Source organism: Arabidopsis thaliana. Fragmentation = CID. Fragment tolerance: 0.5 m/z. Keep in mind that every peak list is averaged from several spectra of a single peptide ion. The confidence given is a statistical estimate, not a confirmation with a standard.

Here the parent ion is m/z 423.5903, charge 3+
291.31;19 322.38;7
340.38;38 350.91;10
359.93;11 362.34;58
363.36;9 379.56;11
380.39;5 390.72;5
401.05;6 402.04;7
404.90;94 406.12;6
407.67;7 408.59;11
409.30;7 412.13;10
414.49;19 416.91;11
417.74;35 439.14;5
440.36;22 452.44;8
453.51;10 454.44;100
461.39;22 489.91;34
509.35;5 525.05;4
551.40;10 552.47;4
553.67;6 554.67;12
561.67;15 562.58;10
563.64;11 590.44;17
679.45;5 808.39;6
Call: [+144.1021]-HGLVQEVAK[+144.1021], near certain, 99%
Mods: an iTRAQ 4-plex tag on the N-terminus and an iTRAQ 4-plex tag on K9
Molecular formula: C51[13C]6H97N15[15N]2O15
Theoretical neutral mass: 1267.7492 Da
Intensity explained: 70%
Protein match: Delta-aminolevulinic acid dehydratase 1, chloroplastic (HEMB1, Q9SFH9)
Position in protein: 159-167
Peak assignments: 291.31 y1+; 362.34 y2+; 461.39 y3+; 590.44 y4+; 359.93 y5++; 409.30 y6++; 452.44 b3+; 551.40 b4+; 679.45 b5+; 340.38 b5++; 808.39 b6+; 404.90 b6++; 454.44 b7++; 489.91 b8++; 350.91 y5-H2O++; 417.74 precursor-H2O+++; 363.36 y2+ iso1; 552.47 b4+ iso1